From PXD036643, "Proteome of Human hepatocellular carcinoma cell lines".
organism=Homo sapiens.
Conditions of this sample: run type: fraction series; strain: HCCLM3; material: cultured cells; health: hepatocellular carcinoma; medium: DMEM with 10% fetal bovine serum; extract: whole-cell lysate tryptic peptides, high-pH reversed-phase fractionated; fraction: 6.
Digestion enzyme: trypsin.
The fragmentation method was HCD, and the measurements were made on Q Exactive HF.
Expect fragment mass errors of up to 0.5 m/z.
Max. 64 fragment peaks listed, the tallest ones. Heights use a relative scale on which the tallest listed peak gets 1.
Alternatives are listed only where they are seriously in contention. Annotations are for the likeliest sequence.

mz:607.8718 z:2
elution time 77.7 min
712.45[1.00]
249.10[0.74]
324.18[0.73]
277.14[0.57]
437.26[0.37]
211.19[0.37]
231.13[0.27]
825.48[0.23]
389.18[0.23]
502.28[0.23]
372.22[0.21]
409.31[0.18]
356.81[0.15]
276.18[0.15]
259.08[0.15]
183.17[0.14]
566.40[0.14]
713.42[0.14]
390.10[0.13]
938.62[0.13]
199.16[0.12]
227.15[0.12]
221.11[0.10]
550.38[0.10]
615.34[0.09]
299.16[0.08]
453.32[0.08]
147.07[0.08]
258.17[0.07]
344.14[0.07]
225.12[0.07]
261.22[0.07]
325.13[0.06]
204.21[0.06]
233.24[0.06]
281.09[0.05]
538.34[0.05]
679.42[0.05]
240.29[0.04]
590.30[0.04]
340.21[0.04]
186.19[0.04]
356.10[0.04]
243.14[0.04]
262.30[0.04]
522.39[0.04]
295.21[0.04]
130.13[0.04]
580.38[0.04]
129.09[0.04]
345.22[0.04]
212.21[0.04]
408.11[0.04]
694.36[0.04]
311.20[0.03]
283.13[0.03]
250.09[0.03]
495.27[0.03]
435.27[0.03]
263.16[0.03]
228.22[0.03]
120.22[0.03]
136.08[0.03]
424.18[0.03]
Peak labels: 147.07 [y_1], 276.18 [y_2], 389.18 [y_3], 502.28 [y_4], 615.34 [y_5], 712.45 [y_6], 356.81 [y_6^2], 825.48 [y_7], 938.62 [y_8], 277.14 [b_2], 713.42 [b_6], 129.09 [y_1-H2O], 130.13 [y_1-NH3], 258.17 [y_2-H2O], 299.16 [y_5-H2O^2], 694.36 [y_6-H2O], 249.10 [a_2], 259.08 [b_2-H2O or y_2-NH3], 372.22 [y_3-NH3 or b_3-H2O]
Likeliest peptide: EFLLPLLIEK
Confidence: 0.99
Could also be: -
Modified residues: none
Formula: C60H99N11O15
Calculated mass: 1213.7322 Da
Precursor mass error: -2.6 ppm
Explained intensity: 51%
Cleavages seen: 8 of 9
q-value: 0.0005
From protein: MMS19 nucleotide excision repair protein homolog (MMS19, Q96T76)
Specificity: one end was not made by the enzyme
Residues the ladder does not order: E1-F2